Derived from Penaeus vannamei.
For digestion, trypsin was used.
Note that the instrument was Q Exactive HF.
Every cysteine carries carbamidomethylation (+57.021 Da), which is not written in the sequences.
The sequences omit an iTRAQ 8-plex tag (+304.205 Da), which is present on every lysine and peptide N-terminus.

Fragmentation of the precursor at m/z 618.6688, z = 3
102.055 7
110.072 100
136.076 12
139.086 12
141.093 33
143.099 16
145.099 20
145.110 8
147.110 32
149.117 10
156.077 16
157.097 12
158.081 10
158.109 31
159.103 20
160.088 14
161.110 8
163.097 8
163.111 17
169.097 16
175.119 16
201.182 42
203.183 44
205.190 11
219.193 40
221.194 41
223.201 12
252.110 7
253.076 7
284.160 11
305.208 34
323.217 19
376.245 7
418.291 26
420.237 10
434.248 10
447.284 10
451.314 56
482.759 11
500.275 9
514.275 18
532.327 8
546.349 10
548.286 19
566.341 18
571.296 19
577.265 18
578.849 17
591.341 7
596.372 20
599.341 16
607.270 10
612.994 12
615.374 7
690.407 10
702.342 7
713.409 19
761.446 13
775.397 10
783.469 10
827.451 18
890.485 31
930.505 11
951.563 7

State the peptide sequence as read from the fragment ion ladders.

The uncharged mass of the precursor at m/z 618.6688 (3+) is 1852.985 Da.

For the y series, read from the C-terminus and start from water plus a proton (19.018):
y1 451.314: +432.296 = K(+304.21)
y2 566.341: +115.027 = D
y3 713.409: +147.068 = F
y4 827.451: +114.042 = N
Whole peptide (MH+) minus the last y ion: 1026.54 = a gap that this step does not resolve

b ladder (N-terminus first), start = proton (1.007):
b1 418.291: +417.284 = L/I with the terminal +304.21
b2 546.349: +128.058 = Q
b4 690.407: +144.058 = possibly G + S
b5 761.446: +71.039 = A
b6 890.485: +129.039 = E

From b 890.485, y 827.451 and the neutral mass: 137.06 = H

Putting the steps together: LQ<144.058>AEHNFDK. This is not a full sequence. L = Leu or Ile.

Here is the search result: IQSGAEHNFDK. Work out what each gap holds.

Gap 144.058 -> SG (144.053)
Total: 1852.989 Da calculated, 1852.985 Da from the precursor.

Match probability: 0.99
Marked peaks: {"110.07": "immonium H", "451.31": "y1", "890.49": "b6", "418.29": "b1", "571.30": "b8++", "713.41": "y3", "566.34": "y2", "514.28": "b7++", "827.45": "y4", "761.45": "b5", "612.99": "parent-NH3+++", "482.76": "y5++", "546.35": "b2", "690.41": "b4", "102.06": "immonium E", "702.34": "b10++", "615.37": "b3-H2O"}